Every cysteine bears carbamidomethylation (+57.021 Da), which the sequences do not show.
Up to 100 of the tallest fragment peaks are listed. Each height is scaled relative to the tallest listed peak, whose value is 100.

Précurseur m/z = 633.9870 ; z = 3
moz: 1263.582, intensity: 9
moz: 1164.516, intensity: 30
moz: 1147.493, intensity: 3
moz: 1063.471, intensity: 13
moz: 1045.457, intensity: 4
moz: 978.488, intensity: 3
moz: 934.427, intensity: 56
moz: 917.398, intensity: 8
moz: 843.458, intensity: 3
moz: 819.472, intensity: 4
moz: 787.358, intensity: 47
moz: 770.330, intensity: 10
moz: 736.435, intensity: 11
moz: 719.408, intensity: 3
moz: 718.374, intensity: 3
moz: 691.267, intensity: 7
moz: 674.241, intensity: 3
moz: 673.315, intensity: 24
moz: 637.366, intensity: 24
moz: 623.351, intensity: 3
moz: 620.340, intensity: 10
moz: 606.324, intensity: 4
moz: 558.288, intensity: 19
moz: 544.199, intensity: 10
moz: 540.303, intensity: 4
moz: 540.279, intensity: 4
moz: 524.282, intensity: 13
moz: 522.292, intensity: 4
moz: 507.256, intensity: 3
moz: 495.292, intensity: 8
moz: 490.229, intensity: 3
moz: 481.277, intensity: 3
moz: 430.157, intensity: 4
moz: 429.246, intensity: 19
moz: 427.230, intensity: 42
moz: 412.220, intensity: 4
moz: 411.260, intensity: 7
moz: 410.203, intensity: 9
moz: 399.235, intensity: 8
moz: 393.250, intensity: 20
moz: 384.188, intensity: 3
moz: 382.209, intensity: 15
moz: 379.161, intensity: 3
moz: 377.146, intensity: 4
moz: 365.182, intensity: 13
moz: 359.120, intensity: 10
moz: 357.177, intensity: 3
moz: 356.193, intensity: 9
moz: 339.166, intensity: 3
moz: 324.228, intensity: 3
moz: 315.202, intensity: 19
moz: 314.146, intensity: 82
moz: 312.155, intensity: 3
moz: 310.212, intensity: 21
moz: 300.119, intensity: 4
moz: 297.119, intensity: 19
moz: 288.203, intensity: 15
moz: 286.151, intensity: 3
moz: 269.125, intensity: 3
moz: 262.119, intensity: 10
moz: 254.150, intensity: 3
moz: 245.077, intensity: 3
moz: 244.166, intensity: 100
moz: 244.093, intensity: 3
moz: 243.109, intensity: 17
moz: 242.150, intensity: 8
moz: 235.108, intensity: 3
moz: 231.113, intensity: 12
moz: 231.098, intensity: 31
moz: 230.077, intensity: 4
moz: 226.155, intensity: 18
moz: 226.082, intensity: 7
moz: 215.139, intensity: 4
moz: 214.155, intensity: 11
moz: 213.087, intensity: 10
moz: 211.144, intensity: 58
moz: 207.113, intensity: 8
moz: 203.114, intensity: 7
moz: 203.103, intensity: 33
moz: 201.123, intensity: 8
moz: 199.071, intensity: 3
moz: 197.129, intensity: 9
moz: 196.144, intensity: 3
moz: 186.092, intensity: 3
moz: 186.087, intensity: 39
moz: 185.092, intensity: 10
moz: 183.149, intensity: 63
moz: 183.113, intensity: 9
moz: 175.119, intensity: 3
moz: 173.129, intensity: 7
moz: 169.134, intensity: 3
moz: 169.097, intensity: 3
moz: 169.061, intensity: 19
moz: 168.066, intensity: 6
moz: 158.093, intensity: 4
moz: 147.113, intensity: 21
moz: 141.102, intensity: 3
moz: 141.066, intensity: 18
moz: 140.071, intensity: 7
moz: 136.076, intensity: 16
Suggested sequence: ANQLPLVTEFNDENAPK (prob. 99%)
Elemental formula: C83H130N22O29
Share of listed intensity explained: 80%
Cleavages seen: 15 of 16
Residues the ladder does not order: A1-N2
Ions assigned: 141.102 is int(AP-28); 147.113 is y1; 158.093 is a2; 169.061 is b2-17; 169.097 is int(AP); 173.129 is int(VT-28); 183.113 is int(VT-18); 183.149 is int(LP-28); 186.087 is b2; 201.123 is int(VT); 203.103 is int(TE-28); 211.144 is int(LP); 213.087 is int(TE-18); 214.155 is int(QL-28); 226.082 is int(EN-18); 226.155 is y2-18; 230.077 is int(ND); 231.098 is int(TE); 242.150 is int(QL); 243.109 is int(NQ); 244.093 is int(EN); 244.166 is y2; 245.077 is int(DE); 262.119 is int(FN); 286.151 is a3; 297.119 is b3-17; 310.212 is int(PLV); 314.146 is b3; 315.202 is y3; 324.228 is int(LPL); 356.193 is int(NQL); 359.120 is int(NDE); 377.146 is int(FND); 399.235 is a4; 410.203 is b4-17; 411.260 is int(PLVT); 412.220 is y4-17; 427.230 is b4; 429.246 is y4; 430.157 is int(DENA); 507.256 is b5-17; 524.282 is b5; 540.279 is y5-18; 540.303 is int(PLVTE); 558.288 is y5; 620.340 is b6-17; 637.366 is b6; 673.315 is y6; 719.408 is b7-17; 736.435 is b7; 770.330 is y7-17; 787.358 is y7; 819.472 is b8-18; 917.398 is y8-17; 934.427 is y8; 1045.457 is y9-18; 1063.471 is y9; 1147.493 is y10-17; 1164.516 is y10; 1263.582 is y11

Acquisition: The sample was digested using trypsin. Measurements were performed with Q Exactive as the instrument.